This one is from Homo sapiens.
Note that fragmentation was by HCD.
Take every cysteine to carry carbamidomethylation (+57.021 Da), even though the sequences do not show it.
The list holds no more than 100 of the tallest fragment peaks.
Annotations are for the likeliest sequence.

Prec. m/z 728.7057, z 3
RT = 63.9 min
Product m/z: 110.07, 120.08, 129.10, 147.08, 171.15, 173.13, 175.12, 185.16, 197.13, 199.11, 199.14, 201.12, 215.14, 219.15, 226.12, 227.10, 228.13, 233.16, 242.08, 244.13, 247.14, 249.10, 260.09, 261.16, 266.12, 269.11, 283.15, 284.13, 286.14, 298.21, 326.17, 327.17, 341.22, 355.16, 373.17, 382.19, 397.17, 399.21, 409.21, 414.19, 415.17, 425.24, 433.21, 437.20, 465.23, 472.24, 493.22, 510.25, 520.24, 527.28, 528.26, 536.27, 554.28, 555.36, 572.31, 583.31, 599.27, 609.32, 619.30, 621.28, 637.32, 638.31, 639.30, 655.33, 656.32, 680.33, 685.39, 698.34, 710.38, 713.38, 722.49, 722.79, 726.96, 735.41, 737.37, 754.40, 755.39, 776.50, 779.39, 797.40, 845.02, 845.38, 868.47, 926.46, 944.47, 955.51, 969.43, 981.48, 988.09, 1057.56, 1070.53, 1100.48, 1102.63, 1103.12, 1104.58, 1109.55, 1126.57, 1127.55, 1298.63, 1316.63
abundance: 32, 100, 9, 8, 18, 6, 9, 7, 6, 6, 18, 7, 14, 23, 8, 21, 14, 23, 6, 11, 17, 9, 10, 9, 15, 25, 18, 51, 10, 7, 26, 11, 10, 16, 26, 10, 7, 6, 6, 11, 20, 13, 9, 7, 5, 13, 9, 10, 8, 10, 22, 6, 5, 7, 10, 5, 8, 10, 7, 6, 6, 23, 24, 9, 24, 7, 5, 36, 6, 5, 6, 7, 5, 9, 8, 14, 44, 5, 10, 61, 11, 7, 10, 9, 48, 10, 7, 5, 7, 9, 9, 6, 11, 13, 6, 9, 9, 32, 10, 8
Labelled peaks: {"imm. F": 120.08, "b7": 797.40, "y2": 284.13, "b8": 944.47, "y6": 755.39, "b6": 698.34, "imm. H": 110.07, "y10": 1127.55, "PEV internal": 326.17, "b3": 373.17, "MH internal": 269.11, "y5-NH3": 639.30, "y5": 656.32, "FI-CO internal": 233.16, "VF-CO internal": 219.15, "y4": 528.26, "b2-NH3": 227.10, "y3": 415.17, "VV-CO internal": 171.15, "VV internal": 199.14, "VF internal": 247.14, "b3-H2O": 355.16, "y2-H2O": 266.12, "VQ internal": 228.13, "PEVV internal": 425.24, "b2": 244.13, "LVQ internal": 341.22, "GDS internal": 260.09, "b7-H2O": 779.39, "y4-H2O": 510.25, "PEVVF internal": 572.31, "LMH internal": 382.19, "y8": 955.51, "b12-H2O": 1298.63, "y7": 868.47, "IGD internal": 286.14, "FI internal": 261.16, "b9": 1057.56, "y10-H2O": 1109.55, "b8-H2O": 926.46, "y9": 1070.53, "FIGD internal": 433.21, "b5": 599.27, "y1": 147.08, "b12": 1316.63, "b2-H2O": 226.12, "y3-H2O": 397.17, "b6-H2O": 680.33, "SL internal": 201.12, "SL-CO internal": 173.13, "GDS-H2O internal": 242.08, "b7(2+)": 399.21, "PEVVFI internal": 685.39}
Hits:
  DKEPEVVFIGDSLVQLMHQ (confidence 0.99)
Modifications: none; Chemical formula: C97H154N24O31S; Monoisotopic mass: 2183.0933 Da; Share of listed intensity explained: 71%; Measured neutral mass: 2183.095 Da; Stretches of unproven order: D1-K2, P4-E5